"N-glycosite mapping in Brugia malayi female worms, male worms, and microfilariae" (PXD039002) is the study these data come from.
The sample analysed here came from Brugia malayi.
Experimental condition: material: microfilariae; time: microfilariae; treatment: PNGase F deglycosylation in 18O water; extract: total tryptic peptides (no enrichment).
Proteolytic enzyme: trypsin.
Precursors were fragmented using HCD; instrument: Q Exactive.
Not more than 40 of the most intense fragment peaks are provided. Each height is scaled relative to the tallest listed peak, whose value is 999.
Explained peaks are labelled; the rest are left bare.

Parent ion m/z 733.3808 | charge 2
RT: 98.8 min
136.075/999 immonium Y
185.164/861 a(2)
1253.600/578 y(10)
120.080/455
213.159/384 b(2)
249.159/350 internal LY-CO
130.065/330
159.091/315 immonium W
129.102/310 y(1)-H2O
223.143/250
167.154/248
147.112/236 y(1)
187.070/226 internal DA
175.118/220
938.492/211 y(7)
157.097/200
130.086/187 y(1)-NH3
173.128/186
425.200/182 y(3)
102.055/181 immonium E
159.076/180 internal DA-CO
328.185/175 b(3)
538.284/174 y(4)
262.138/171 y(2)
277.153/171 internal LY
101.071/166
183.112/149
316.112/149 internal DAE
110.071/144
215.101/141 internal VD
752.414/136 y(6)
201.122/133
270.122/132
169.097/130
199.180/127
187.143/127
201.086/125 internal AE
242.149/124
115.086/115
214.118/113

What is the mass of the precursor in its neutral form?
1464.747 Da, calculated as (m/z − 1.00728) × 2.

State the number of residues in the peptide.
It has 12 residues.

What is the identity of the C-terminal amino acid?
K (lysine).

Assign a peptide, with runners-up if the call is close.
IVDAEWTILYDK
Conf.: near certain